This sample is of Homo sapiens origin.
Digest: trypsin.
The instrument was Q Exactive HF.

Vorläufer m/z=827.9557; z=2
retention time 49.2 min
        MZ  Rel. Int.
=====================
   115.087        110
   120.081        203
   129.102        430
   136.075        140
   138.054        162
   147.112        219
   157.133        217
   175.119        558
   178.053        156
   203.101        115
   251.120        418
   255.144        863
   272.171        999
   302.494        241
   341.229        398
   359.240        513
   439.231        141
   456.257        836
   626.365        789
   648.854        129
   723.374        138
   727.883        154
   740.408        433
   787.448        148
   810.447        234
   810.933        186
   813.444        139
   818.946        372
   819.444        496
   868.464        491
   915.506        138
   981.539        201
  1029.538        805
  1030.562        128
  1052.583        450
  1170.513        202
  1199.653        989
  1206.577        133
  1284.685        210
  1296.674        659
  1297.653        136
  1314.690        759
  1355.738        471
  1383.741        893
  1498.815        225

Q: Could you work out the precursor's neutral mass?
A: With 1.00728 as the proton mass, (m/z − 1.00728) × 2 = 1653.897 Da.

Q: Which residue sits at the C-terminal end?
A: R (arginine).

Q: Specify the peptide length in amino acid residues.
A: Residues: 15.

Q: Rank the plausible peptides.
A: ALRDFALQNPSAVPR [0.99]

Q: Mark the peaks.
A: 272.171 is y(2) | 1199.653 is y(11) | 1383.741 is b(13) | 255.144 is y(2)-NH3 | 456.257 is b(4) | 1029.538 is b(9) | 626.365 is y(6) | 1314.690 is y(12) | 1296.674 is y(12)-H2O | 175.119 is y(1) | 819.444 is prec-NH3^2+ | 868.464 is y(8) | 1355.738 is a(13) | 1052.583 is y(10) | 740.408 is y(7) | 341.229 is b(3) | 818.946 is prec-H2O^2+ | 157.133 is a(2) | 1284.685 is b(12) | 120.081 is immonium F | 981.539 is y(9) | 787.448 is b(7) | 439.231 is b(4)-NH3 | 723.374 is y(7)-NH3 | 915.506 is b(8) | 1297.653 is y(12)-NH3

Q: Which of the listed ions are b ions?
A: b3, b4, b7, b8, b9, b12 and b13.

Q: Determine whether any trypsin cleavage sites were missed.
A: The sequence shows 1: after R3.

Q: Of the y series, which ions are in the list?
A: y1, y2, y6, y7, y8, y9, y10, y11 and y12.